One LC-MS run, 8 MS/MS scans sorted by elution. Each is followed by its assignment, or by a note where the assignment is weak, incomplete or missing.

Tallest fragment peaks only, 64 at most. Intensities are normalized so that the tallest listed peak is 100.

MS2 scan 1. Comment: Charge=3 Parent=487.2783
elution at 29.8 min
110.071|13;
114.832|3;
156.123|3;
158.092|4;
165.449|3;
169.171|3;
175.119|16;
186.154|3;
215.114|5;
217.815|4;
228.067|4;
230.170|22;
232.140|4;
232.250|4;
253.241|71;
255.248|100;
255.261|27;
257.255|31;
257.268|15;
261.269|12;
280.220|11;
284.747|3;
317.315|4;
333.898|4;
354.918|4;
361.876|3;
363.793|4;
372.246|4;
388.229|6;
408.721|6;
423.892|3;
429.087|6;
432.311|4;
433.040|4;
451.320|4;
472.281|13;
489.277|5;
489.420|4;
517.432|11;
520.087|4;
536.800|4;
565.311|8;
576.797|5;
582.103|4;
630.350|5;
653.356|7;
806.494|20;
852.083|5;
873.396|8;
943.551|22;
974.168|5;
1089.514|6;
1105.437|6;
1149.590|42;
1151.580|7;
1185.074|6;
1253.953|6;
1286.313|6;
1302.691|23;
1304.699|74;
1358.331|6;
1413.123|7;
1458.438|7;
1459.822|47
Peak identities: 175.119 y1, 232.140 y2, 388.229 y4, 489.277 y5, 873.396 y8, 536.800 b5++, 565.311 b6++, 158.092 y1-NH3, 215.114 y2-NH3, 806.494 a3, 1459.822 parent, 110.071 Imm-H, 230.170 intact tag
First choice: (tmt)-K(tmt)SC(cam)HTGVGR
Est. probability: 90%
Modified residues: a TMT 6/10/11-plex tag on the N-terminus, a TMT 6/10/11-plex tag on K1 and carbamidomethylation on C3 | Molecular formula: C55[13C]8H108N18[15N]2O17S | Source protein: Serotransferrin (A0A3Q2DRA0) | Residues: 450-458

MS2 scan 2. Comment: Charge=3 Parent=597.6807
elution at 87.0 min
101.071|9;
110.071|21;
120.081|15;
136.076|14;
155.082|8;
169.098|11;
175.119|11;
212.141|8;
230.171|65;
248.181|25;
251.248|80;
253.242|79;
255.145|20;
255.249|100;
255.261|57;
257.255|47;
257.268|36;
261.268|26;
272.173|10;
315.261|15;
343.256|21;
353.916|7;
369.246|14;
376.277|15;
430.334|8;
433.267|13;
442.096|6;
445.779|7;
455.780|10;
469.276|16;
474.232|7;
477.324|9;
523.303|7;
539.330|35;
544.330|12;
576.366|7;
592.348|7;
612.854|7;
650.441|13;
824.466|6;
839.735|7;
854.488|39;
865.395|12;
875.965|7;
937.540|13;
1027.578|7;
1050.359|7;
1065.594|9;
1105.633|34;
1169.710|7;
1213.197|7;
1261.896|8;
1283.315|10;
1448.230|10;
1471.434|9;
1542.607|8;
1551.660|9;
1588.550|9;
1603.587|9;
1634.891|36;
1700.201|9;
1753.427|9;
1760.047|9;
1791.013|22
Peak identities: 175.119 y1, 272.173 y2, 539.330 y5, 854.488 y8, 937.540 b6, 469.276 b6++, 1105.633 b8, 255.145 y2-NH3, 1065.594 y10-H2O, 1791.013 parent, 101.071 Imm-Q, 120.081 Imm-F, 230.171 intact tag
First choice: (tmt)-RPPQTQPAFPGLPR
Est. probability: 80%

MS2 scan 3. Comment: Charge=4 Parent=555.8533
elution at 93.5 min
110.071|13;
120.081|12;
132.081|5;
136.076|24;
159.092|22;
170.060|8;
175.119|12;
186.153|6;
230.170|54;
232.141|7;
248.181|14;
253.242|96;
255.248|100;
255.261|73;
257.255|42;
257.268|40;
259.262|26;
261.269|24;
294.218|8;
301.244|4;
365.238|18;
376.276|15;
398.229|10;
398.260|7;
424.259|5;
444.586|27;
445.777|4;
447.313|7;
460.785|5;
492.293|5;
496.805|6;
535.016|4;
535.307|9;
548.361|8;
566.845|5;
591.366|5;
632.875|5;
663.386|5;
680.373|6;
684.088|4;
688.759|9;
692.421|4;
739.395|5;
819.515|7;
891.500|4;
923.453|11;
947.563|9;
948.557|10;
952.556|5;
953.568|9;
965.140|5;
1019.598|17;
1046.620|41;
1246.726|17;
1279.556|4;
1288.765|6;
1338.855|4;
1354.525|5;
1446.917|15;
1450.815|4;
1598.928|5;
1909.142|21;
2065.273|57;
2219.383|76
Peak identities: 376.276 y1, 294.218 b1++, 424.259 b3++, 948.557 b4, 1019.598 b5, 566.845 b6++, 1246.726 b7, 819.515 a3, 230.170 intact tag
First choice: (tmt)-K(tmt)METALNQLK(tmt)K(tmt)
Est. probability: 90%
Modified residues: a TMT 6/10/11-plex tag on the N-terminus, a TMT 6/10/11-plex tag on K1, a TMT 6/10/11-plex tag on K10 and a TMT 6/10/11-plex tag on K11 | Molecular formula: C88[13C]16H182N20[15N]4O25S | Source protein: Transaldolase (A0A3Q2DC91) | Residues: 11-21

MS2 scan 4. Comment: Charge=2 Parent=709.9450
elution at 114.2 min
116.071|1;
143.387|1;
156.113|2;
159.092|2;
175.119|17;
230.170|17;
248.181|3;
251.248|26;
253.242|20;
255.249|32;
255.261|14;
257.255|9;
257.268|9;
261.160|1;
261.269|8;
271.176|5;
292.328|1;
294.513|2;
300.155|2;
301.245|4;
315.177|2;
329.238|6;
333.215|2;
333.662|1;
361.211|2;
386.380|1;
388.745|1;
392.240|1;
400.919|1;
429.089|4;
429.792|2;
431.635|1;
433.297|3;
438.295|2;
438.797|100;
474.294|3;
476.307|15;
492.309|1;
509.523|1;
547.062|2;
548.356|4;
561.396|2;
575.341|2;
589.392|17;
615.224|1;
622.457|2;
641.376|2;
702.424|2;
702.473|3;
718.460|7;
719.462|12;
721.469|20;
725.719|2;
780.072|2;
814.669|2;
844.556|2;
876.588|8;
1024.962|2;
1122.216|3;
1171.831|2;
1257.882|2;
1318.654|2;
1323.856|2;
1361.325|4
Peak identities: no ion series assigned
First choice: unassigned

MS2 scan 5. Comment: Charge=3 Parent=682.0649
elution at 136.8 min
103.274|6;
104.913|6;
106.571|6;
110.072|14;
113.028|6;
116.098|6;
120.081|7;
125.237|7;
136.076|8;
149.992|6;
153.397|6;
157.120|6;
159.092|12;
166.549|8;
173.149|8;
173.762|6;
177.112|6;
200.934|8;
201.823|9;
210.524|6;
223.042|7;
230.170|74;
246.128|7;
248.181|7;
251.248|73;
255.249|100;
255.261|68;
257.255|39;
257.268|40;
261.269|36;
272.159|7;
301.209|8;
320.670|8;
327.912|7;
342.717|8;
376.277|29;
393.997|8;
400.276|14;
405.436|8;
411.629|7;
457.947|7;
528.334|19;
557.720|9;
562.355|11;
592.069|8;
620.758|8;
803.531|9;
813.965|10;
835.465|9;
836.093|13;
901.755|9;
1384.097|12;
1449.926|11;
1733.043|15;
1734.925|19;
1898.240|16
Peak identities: 376.277 y1, 562.355 y2, 835.465 y4, 301.209 b1, 400.276 b2, 528.334 b3, 159.092 Imm-W, 230.170 intact tag
First choice: (tmt)-AVQLRPDLSC(cam)LWK(tmt)
Est. probability: 75%

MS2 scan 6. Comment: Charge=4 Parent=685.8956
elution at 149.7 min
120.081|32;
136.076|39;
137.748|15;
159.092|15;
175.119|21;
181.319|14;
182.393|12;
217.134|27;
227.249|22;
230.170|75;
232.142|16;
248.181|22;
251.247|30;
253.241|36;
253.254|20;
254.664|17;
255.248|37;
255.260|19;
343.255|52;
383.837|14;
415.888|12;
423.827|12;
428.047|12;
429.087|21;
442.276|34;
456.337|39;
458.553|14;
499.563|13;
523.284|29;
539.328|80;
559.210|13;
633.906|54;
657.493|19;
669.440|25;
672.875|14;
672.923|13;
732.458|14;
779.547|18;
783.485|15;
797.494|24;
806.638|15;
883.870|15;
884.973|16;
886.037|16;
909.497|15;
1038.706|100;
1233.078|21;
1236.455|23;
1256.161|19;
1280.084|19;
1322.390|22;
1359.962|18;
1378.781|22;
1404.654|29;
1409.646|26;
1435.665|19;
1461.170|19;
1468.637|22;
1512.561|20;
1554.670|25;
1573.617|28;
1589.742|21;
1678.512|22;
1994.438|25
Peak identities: 175.119 y1, 232.142 y2, 442.276 y4, 539.328 y5, 343.255 b1, 456.337 b2, 1038.706 b5, 633.906 b7++, 797.494 b10++, 120.081 Imm-F, 136.076 Imm-Y, 230.170 intact tag
First choice: (tmt)-LIPQK(tmt)PMVVEPFSNYPPLGR
Est. probability: 90%
Modified residues: a TMT 6/10/11-plex tag on the N-terminus and a TMT 6/10/11-plex tag on K5 | Molecular formula: C123[13C]8H208N28[15N]2O31S

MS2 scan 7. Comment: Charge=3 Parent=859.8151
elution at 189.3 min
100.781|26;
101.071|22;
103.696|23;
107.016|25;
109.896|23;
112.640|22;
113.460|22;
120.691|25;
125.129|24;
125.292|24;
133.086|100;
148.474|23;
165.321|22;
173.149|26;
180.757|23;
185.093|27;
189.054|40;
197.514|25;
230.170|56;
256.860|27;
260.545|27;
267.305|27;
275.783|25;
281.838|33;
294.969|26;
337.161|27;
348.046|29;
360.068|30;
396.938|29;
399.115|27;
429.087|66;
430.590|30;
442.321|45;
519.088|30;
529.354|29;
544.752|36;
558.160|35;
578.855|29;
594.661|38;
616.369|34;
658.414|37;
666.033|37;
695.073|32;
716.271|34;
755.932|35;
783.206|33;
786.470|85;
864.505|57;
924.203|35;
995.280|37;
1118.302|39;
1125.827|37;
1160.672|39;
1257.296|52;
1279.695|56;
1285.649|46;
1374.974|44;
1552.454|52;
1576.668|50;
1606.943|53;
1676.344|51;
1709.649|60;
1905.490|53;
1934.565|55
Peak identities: no ion series assigned
First choice: no reliable match

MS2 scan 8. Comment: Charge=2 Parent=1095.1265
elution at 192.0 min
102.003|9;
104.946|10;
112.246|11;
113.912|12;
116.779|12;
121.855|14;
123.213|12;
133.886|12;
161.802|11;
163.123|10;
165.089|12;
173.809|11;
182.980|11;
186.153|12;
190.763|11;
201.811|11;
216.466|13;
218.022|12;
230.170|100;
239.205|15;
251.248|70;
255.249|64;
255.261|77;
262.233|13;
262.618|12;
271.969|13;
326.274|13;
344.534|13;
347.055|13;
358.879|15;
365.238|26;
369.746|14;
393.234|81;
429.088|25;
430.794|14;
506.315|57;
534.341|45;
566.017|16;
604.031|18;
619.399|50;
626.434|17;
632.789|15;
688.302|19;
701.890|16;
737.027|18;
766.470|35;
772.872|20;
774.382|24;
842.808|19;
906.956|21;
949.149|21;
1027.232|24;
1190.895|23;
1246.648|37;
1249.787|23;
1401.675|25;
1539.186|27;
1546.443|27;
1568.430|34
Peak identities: 534.341 y3, 393.234 b1, 506.315 b2, 619.399 b3, 766.470 b4, 365.238 a1, 230.170 intact tag
First choice: (tmt)-YILFMNSFPLTVTGK(tmt)
Est. probability: 55%

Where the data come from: The sample comes from Cyprinodon variegatus. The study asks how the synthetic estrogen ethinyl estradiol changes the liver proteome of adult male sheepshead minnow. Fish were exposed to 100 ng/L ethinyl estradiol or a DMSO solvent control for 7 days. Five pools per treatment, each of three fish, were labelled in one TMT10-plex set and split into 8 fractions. Sample details: run type: fraction series; material: liver; sex: male; TMT mix: 5 ethinyl estradiol 100 ng/L pools and 5 solvent control (DMSO) pools; time: 7 days exposure. Digested with trypsin. Source instrument: LTQ Orbitrap Elite.